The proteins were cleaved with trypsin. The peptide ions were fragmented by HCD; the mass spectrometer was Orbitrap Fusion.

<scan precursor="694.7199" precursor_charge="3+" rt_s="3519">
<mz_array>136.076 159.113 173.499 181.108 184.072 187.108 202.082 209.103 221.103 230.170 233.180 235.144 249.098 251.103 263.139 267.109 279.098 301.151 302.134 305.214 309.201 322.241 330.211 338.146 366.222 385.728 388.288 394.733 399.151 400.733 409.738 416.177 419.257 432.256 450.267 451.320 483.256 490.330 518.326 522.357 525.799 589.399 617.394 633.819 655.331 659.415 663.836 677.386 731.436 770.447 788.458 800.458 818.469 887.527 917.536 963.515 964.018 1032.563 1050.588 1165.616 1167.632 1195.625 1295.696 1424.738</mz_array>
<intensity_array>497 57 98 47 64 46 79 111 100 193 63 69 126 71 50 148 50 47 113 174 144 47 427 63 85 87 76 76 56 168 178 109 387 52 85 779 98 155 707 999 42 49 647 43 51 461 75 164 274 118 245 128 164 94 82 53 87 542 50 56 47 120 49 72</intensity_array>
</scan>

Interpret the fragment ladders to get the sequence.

The neutral mass of the precursor (m/z 694.7199, 3+) is 2081.138 Da.

y series (read from the C-terminus; start 19.018, water plus a proton):
y1 451.320: +432.302 = K(+304.21)
y2 522.357: +71.037 = A
y3 659.415: +137.058 = H
y4 788.458: +129.043 = E
y5 887.527: +99.069 = V
y6 1050.588: +163.061 = Y
y7 1165.616: +115.028 = D
Intact peptide (MH+) less the final y ion: 916.53 = a gap, not read here

Start at 1.007 (a proton) and follow the b series from the N-terminus:
b1 419.257: +418.250 = N with the terminal +304.21
b2 518.326: +99.069 = V
b3 617.394: +99.068 = V
b4 731.436: +114.042 = N
b5 818.469: +87.033 = S
b6 917.536: +99.067 = V
b7 1032.563: +115.027 = D
b8 1195.625: +163.062 = Y

The matched peptide reads (tmtpro)-NVVNSVDYVEHAK(tmtpro) and has a calculated mass of 2081.140 Da.

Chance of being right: 99%
Annotated peaks: imm. Y (136.076); internal SV-CO (159.113); internal HA-CO (181.108); internal NS-H2O (184.072); internal SV (187.108); internal NS (202.082); internal HA (209.103); internal YV-CO (235.144); internal EH-H2O (249.098); internal DY-CO (251.103); internal YV (263.139); internal EH (267.109); internal DY (279.098); internal VNS (301.151); internal SVD (302.134); tag ion (305.214); y3 2+ (330.211); internal EHA (338.146); y4-H2O 2+ (385.728); y4 2+ (394.733); internal NSVD (416.177); b1 (419.257); y1 (451.320); a2 (490.330); b2 (518.326); y2 (522.357); y6 2+ (525.799); a3 (589.399); b3 (617.394); y3 (659.415); b4 (731.436); y4-H2O (770.447); y4 (788.458); b5-H2O (800.458); b5 (818.469); y5 (887.527); b6 (917.536); b7 (1032.563); y6 (1050.588); y7 (1165.616); a8 (1167.632); b8 (1195.625)